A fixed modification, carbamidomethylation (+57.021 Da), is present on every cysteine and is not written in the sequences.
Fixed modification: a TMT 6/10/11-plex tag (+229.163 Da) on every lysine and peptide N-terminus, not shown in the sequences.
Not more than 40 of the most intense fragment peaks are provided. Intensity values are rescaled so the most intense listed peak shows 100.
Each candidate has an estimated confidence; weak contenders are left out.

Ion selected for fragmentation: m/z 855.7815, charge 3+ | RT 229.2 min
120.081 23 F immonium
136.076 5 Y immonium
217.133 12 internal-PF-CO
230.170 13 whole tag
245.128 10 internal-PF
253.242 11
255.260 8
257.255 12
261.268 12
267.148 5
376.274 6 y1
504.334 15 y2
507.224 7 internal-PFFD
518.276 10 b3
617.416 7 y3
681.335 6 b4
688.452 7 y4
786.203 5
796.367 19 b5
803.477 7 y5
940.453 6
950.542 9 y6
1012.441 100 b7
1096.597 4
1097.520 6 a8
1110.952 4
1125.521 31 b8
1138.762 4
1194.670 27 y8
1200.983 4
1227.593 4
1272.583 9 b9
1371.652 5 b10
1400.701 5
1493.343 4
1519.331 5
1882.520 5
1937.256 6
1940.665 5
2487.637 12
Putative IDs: {"SSNYDTDLFVPFFDAIQK": 0.99}
Modifications: only the fixed ones
Calculated mass: 2564.3205 Da
Backbone bonds with an ion: 13 of 17
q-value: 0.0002
Protein match: Alanine--tRNA ligase (MGAL_10B044432, A0A8B6C9A5)
Residues: 254-271
Protein's organism: Mytilus galloprovincialis
Neutral mass: 2564.323 Da
Order not shown by the fragments: S1-N3, T6-D7, P11-F12

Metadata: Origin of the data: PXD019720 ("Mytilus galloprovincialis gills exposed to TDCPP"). Sampled organism(s): Mytilus galloprovincialis. Conditions of this sample: run type: fraction series; material: gills; mixed conditions: control, solvent control (acetone) and TDCPP 10 µg/L at 7 and 28 days; extract: high pH reversed-phase peptide fraction; fraction: fraction 6. The proteins had been digested by trypsin. The measurements were made on LTQ Orbitrap Elite.